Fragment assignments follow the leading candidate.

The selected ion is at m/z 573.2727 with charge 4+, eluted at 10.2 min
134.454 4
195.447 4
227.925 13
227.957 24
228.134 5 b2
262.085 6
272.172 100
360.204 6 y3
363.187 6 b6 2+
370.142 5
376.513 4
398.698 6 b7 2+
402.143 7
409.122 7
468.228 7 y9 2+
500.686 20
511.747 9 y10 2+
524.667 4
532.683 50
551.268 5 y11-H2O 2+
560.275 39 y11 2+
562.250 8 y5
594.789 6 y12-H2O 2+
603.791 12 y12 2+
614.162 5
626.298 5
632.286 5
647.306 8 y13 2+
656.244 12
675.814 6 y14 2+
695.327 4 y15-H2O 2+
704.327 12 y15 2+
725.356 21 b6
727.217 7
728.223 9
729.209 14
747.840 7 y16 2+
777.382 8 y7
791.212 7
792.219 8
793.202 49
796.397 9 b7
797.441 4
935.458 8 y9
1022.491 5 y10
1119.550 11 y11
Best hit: VQRPEDASGGSSPSGTSKSDANR
ID confidence: secure
Formula: C89H148N32O39
Calculated mass: 2289.0581 Da
Bonds covered: 13 of 22
Precursor neutral mass: 2289.062 Da

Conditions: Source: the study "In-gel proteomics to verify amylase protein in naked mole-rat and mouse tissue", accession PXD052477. The study's record names Mus musculus and Heterocephalus glaber. Sample details: extract: in-gel tryptic digest. Digestion was done with trypsin. Acquired on Orbitrap Exploris 480 with HCD.